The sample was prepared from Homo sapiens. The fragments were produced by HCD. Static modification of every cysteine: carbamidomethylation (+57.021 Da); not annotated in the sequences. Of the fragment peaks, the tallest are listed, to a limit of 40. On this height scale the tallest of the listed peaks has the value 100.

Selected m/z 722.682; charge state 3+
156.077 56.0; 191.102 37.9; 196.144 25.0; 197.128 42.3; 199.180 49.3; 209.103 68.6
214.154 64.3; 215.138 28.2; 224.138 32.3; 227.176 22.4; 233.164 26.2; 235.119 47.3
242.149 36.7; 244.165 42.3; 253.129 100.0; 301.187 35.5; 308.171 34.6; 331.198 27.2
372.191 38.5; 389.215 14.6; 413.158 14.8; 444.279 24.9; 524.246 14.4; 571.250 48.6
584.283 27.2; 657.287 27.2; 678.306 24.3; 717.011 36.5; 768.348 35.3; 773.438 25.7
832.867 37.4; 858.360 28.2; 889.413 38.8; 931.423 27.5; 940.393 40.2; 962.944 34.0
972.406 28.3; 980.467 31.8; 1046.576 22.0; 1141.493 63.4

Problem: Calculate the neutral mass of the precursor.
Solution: Using (m/z − 1.00728) × 3, the mass is 2165.024 Da.

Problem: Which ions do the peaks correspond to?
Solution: [(156.077, "y1"), (199.180, "IL-CO internal"), (214.154, "a2"), (224.138, "b2-H2O"), (227.176, "IL internal"), (235.119, "y2-H2O"), (242.149, "b2"), (253.129, "y2"), (372.191, "b3-NH3"), (389.215, "b3"), (413.158, "y3"), (571.250, "y9++"), (657.287, "y5"), (717.011, "prec-NH3+++"), (768.348, "y13++"), (832.867, "y14++"), (889.413, "y15++"), (962.944, "y16++"), (1141.493, "y9")]

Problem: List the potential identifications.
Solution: QLFLEGSLHPCNILMCPH 99%

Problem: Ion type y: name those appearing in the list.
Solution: y1, y2, y3, y5, y9, y13, y14, y15 and y16.

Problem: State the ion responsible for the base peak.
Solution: The m/z 253.129 peak is y2, meaning the last 2 residues (PH), charge 1+.

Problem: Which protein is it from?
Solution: Disco-interacting protein 2 homolog B (DIP2B, Q9P265), residues 919 to 936.